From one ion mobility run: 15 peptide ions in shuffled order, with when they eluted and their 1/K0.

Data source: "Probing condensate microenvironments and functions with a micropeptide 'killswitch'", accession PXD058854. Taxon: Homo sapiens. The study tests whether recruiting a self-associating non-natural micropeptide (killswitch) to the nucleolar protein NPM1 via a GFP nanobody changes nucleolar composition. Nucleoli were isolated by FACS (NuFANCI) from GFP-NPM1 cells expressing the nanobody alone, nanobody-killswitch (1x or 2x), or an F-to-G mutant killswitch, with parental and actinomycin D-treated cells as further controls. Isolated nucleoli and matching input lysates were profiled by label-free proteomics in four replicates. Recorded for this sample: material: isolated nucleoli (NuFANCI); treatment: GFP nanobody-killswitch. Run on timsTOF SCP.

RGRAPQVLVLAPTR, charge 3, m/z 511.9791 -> 1/K0 0.829, RT 26.7 min
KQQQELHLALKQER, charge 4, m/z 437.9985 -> 1/K0 0.737, RT 17.6 min
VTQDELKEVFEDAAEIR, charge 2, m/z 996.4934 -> 1/K0 1.215, RT 48.4 min
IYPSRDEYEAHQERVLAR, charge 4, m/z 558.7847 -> 1/K0 0.826, RT 19.2 min
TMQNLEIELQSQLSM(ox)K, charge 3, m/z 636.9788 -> 1/K0 0.889, RT 45.3 min
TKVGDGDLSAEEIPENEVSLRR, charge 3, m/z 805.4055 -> 1/K0 0.981, RT 30.8 min
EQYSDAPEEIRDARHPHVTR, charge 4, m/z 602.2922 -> 1/K0 0.860, RT 18.6 min
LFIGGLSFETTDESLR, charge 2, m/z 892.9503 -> 1/K0 1.099, RT 51.1 min
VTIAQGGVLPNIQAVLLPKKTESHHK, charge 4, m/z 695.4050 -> 1/K0 0.945, RT 43.9 min
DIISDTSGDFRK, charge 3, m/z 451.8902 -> 1/K0 0.744, RT 27.6 min
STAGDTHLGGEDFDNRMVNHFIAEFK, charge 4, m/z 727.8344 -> 1/K0 0.930, RT 45.7 min
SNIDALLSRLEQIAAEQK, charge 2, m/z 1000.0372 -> 1/K0 1.251, RT 58.3 min
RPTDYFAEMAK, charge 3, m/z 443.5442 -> 1/K0 0.732, RT 29.9 min
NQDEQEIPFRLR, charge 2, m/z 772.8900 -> 1/K0 1.026, RT 33.0 min
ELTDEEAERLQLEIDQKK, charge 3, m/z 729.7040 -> 1/K0 0.957, RT 32.8 min